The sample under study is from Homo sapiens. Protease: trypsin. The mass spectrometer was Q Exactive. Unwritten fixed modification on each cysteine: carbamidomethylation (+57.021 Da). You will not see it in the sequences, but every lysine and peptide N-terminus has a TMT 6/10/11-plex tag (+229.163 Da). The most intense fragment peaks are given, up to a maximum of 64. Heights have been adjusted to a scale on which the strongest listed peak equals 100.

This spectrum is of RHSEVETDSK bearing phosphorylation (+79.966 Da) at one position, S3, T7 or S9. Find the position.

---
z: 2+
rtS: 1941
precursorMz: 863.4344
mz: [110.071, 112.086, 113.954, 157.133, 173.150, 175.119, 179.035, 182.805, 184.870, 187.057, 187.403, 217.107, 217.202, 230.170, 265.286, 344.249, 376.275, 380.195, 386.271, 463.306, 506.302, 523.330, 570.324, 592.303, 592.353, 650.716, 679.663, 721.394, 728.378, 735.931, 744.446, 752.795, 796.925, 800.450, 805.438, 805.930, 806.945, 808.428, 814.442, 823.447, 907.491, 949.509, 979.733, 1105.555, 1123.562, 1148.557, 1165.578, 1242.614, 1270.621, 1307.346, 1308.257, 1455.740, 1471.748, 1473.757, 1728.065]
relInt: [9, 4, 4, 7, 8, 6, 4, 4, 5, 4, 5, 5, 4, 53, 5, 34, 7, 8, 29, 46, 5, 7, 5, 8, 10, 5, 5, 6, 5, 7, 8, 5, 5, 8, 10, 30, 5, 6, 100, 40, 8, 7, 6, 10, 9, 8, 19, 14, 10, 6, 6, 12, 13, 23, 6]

Putting the modification on S3 matches y5 at 808.428 and y6 at 907.491; putting it on T7 does not. The ion evidence from y2 at 463.306, y5 at 808.428 and y6 at 907.491 matches a modified S3 and not a modification on S9. Modified at S3: RHS(ph)EVETDSK.

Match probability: 0.99
Peak identities: 376.275: y1 +K | 463.306: y2 +S | 808.428: y5 +ETD | 907.491: y6 +V | 386.271: b1 +R | 523.330: b2 +H | 1105.555: y8-H3PO4 | 1242.614: y9-H3PO4 | 506.302: b2-NH3 | 592.353: b3-H3PO4 | 721.394: b4-H3PO4 | 949.509: b6-H3PO4 | 1165.578: b8-H3PO4 | 814.442: prec-H3PO4^2+ | 110.071: imm. H | 112.086: imm. R-NH3 | 230.170: intact tag